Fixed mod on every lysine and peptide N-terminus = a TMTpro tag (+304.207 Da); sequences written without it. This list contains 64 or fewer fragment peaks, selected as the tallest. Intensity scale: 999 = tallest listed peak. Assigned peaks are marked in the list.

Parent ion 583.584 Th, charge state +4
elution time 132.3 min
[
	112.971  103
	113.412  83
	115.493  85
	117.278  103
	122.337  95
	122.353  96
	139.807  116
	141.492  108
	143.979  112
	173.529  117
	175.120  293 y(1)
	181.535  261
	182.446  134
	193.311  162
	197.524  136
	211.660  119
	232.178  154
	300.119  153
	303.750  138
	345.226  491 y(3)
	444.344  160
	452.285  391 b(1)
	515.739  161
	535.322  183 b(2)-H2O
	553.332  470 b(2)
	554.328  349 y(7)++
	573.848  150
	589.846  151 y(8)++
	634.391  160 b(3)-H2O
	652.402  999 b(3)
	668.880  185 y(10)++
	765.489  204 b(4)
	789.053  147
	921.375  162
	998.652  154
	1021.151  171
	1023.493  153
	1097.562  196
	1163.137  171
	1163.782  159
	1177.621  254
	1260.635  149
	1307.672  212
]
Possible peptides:
- FTVLTESAAKNTDAVR, probability 0.99
Modified residues: only the fixed ones; Elemental formula: C90[13C]14H173N23[15N]4O32; Calculated mass: 2330.3091 Da; Share of listed intensity explained: 45%; Bond coverage: 9 of 15; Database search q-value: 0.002; Protein match: Neurofilament light polypeptide (Nefl, P08551); Protein positions: 285-300; Organism: Mus musculus; Neutral mass: 2330.307 Da; Order not shown by the fragments: T5-E6, S7-A8, K10-D13, A14-V15

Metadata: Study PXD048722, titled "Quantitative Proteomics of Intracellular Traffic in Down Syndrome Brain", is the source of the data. Source species: Mus musculus. The sample: strain: Ts65Dn x B6C3F1 offspring; material: cerebral cortex synaptic fraction; extract: Triton-insoluble synaptic fraction. Digestion of the proteins employed trypsin. Acquired on Orbitrap Fusion.